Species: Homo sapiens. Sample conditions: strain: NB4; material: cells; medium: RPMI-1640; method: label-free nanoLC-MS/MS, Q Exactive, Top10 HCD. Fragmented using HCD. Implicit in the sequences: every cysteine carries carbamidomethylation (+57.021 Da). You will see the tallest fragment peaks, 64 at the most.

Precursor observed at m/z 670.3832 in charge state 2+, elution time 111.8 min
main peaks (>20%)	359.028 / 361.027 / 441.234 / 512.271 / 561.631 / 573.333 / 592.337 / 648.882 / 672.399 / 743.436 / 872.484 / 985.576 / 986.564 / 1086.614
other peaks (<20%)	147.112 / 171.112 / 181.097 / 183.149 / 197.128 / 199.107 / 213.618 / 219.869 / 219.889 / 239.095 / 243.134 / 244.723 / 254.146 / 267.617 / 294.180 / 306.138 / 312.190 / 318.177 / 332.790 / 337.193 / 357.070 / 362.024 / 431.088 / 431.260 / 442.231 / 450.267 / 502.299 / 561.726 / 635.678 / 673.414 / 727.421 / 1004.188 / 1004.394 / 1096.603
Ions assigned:
ion	m/z
y1 +K	147.112
y3 +GN	318.177
y4 +L	431.260
y5 +A	502.299
y6 +A	573.333
y7 +V	672.399
y8 +A	743.436
y9 +E	872.484
y10 +L	985.576
y11 +T	1086.614
y12 2+ +P	592.337
b2 +(+43.01)-LP	254.146
b3-H2O	337.193
b4-H2O	450.267
internal-AV	171.112
internal-PT-H2O	181.097
internal-PT	199.107
internal-LE	243.134
internal-PTL-H2O	294.180
internal-PTL	312.190
internal-PTLE	441.234
internal-PTLEA	512.271
Suggested sequence: (+43.01)-LPTLEAVAALGNK [0.99]
Monoisotopic mass: 1338.7507 Da
Mass error: +0.8 ppm
Share of listed intensity explained: 58%
Bonds covered: 11 of 12